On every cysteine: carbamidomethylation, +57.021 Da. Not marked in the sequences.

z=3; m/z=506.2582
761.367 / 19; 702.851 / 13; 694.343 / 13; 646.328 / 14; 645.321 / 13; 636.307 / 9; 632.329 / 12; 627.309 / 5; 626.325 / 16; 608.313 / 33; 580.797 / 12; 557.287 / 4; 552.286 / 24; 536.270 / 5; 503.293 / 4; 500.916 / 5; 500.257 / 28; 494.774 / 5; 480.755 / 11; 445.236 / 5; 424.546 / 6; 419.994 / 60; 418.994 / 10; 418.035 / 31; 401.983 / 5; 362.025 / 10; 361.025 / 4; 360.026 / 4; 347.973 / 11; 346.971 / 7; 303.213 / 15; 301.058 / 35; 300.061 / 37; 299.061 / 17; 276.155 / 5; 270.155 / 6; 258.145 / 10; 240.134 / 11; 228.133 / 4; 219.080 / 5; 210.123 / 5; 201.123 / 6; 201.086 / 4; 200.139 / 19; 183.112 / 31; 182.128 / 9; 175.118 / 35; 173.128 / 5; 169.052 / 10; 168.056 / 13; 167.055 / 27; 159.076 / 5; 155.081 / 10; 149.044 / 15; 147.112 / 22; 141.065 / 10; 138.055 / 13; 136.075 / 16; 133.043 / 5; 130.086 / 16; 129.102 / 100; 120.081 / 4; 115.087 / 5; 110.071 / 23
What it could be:
- QVEAEAKEEAEKR (0.99)
PTMs: none | Elemental formula: C62H105N19O25 | Calculated mass: 1515.7529 Da | Bonds covered: 9 of 12 | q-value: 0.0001 | Observed mass: 1515.753 Da
Fragment matches: y1 = 175.118 | prec-H2O+++ = 500.257 | a2 = 200.139 | y6 = 761.367 | y2 = 303.213 | y11++ = 645.321 | y5 = 632.329 | y10++ = 580.797 | y8++ = 480.755 | y11-H2O++ = 636.307 | y7++ = 445.236 | b2-H2O = 210.123 | y9-H2O++ = 536.270 | b2 = 228.133 | y4 = 503.293

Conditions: Origin (species): Moorella thermoacetica ATCC 39073. Conditions of this sample: strain: ATCC 39073; material: spores; treatment: sporulation at 55 °C; medium: meat liver agar; extract: total spore protein extract. The digesting enzyme was trypsin. The fragmentation method was HCD, and the measurements were made on Exactive Plus.